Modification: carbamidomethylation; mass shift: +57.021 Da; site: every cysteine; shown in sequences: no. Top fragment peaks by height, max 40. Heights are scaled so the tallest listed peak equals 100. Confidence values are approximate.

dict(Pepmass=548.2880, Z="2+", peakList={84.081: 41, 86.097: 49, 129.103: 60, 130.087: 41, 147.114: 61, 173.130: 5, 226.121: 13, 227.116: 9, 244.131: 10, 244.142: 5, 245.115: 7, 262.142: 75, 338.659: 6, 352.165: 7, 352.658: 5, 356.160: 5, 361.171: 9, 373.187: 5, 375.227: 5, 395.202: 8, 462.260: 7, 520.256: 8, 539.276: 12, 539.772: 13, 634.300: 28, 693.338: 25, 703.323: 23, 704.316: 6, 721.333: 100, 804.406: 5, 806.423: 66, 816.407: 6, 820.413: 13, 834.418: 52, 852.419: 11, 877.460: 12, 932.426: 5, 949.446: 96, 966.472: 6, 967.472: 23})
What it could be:
1. [+42.0106]-VTYNISIDK selected as M+1	75%
2. [+42.0106]-VTYN[+0.9840]ISIDK	10%
The extra dalton could be deamidation or an isotope peak.
Neutral mass: 1094.561 Da (M+1 peak)
Assignments under the best match:
84.08: immonium K-17
86.10: immonium L/I
129.10: y1-18
130.09: y1-17
147.11: y1
244.13: y2-18
245.12: y2-17
262.14: y2
375.23: y3
462.26: y4
539.28: parent-17^2
539.77: parent-17^2 M+1

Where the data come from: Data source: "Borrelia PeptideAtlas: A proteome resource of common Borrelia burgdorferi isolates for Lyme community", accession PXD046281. Organism(s): Borreliella burgdorferi. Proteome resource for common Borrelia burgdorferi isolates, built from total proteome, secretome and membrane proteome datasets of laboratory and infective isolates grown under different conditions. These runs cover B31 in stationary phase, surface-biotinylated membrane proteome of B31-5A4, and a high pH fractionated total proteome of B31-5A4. Conditions of this sample: run type: fraction series; strain: B31-5A4; extract: total proteome, high pH reversed-phase fractionation; fraction: fraction 7.